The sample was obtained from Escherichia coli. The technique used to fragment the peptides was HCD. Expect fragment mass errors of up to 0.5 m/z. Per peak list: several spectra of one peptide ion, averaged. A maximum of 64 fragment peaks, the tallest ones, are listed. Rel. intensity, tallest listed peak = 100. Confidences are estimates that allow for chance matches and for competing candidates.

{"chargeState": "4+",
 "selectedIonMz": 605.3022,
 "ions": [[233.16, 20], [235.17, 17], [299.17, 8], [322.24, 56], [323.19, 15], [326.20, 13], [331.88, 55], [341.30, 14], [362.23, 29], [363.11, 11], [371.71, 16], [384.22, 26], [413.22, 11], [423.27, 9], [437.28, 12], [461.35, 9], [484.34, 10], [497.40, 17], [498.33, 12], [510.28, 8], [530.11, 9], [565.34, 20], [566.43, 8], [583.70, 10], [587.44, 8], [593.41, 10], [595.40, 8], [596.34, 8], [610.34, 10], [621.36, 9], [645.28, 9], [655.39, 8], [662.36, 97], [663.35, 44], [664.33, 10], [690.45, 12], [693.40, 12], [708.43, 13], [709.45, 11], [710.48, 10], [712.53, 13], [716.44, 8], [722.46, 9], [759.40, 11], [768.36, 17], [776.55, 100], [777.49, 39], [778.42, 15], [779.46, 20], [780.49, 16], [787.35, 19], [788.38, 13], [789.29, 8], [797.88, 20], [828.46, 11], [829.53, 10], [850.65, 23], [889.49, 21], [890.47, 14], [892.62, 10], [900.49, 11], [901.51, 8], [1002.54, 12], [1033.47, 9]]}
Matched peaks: [(322.24, "y2"), (331.88, "y5 2+"), (362.23, "b3"), (437.28, "y3"), (461.35, "b4"), (565.34, "y4"), (566.43, "y4 M+1"), (621.36, "b5"), (662.36, "y5"), (663.35, "y5 M+1"), (693.40, "y12 2+"), (708.43, "b6"), (759.40, "y6-NH3"), (776.55, "y6"), (777.49, "y6 M+1"), (889.49, "y7"), (890.47, "y7 M+1"), (1002.54, "y8"), (1033.47, "b9")]
Suggested sequence: VVYVC[Carbamidomethyl]SPNNPTGQLINPQDFR
Est. probability: 0.99
Elemental formula: C106H164N30O33S
Monoisotopic mass: 2417.1798 Da
Intensity explained: 50%
Bonds covered: 12 of 20
Protein: Histidinol-phosphate aminotransferase (hisC, P06986)
Organism: Escherichia coli
Order not shown by the fragments: V1-Y3, P7-N9, P10-Q13, F20-R21